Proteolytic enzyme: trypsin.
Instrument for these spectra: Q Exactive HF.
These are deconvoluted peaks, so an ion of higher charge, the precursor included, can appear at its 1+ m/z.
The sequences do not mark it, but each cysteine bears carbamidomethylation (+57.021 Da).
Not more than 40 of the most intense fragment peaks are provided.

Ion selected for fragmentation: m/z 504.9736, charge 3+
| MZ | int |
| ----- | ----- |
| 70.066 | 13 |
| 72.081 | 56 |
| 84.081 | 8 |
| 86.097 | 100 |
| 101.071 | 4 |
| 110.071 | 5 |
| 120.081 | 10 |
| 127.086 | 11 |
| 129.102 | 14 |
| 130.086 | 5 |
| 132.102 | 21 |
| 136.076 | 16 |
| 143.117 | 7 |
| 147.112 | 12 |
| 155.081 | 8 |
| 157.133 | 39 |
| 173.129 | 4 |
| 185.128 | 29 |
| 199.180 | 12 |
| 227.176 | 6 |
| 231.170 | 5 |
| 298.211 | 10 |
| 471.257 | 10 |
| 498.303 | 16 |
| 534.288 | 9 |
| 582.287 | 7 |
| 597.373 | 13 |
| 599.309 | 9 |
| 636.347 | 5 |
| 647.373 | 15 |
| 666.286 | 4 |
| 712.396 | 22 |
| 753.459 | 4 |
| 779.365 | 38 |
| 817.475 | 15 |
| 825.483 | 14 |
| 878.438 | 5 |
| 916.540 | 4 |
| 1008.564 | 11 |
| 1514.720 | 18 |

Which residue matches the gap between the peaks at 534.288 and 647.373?
The observed gap, 113.085, agrees with the residue mass of leucine or isoleucine (L/I), 113.084.

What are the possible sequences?
KAVQAVVGILNSSVK
Reliability: secure, 99%
Other possibilities: none close

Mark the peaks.
72.081: imm V
84.081: imm K-NH3
86.097: imm L/I
101.071: imm Q
129.102: y1-H2O
130.086: y1-NH3
147.112: y1
199.180: int. IL-CO
227.176: int. IL
498.303: b5
534.288: y5
597.373: b6
647.373: y6
753.459: b8
817.475: y8
916.540: y9

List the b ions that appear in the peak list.
b5, b6 and b8.

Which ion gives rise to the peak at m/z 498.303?
m/z 498.303 corresponds to b5, i.e. the first 5 residues (KAVQA), charge 1+.